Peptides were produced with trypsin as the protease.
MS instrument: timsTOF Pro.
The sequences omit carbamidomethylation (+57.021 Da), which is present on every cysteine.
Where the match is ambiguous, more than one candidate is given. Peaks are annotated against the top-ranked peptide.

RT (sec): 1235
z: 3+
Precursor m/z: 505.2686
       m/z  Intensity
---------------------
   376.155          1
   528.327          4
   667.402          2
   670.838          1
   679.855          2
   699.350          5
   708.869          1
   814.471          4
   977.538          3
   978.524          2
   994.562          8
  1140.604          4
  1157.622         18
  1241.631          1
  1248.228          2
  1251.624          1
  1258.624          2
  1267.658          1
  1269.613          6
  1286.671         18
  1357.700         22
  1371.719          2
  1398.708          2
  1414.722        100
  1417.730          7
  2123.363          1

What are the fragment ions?
| m/z | ion |
|---|---|
| 528.327 | y4 |
| 994.562 | y7 +YFR |
| 1157.622 | y8 +Y |
| 1286.671 | y9 +E |
| 1357.700 | y10 +A |
| 1414.722 | y11 +G |
| 667.402 | y5-NH3 |
| 814.471 | y6-NH3 |
| 977.538 | y7-NH3 |
| 1140.604 | y8-NH3 |
| 670.838 | y10-NH3²⁺ |
| 699.350 | y11-NH3²⁺ |

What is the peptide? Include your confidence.
VGAEYYFRPQKR (prob. 0.99)

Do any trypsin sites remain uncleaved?
Missed cleavages: 1; C-terminal to K11.